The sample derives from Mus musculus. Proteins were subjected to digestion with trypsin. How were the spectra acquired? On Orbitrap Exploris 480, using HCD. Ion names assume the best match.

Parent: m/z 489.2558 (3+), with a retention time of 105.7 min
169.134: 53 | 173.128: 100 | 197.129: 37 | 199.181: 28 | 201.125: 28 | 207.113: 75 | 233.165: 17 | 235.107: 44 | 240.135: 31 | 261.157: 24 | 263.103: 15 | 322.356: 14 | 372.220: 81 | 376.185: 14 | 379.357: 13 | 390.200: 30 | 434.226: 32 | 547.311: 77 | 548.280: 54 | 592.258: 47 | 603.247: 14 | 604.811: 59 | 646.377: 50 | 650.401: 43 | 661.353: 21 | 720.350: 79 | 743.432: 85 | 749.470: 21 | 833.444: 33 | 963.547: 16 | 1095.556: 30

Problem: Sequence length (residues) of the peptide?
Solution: 14 residues.

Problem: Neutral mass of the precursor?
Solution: 1464.746 Da, where the mass equals 3 times (m/z − 1.00728).

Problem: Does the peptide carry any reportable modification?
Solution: None to report.

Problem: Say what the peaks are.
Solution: 261.16 (y3); 390.20 (y4); 592.26 (y6); 720.35 (y7); 833.44 (y8); 548.28 (y10 2+); 604.81 (y11 2+); 661.35 (y12 2+); 240.14 (b3-H2O); 376.19 (int LDF)

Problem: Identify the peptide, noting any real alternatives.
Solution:
1) GSLLDFLKSDEGGK, probability 99%

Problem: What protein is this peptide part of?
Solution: Tyrosine-protein kinase Lyn (Lyn, P25911), residues 325 to 338.

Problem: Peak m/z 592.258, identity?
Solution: m/z 592.258 is due to y6, that is, the last 6 residues (SDEGGK), charge 1+.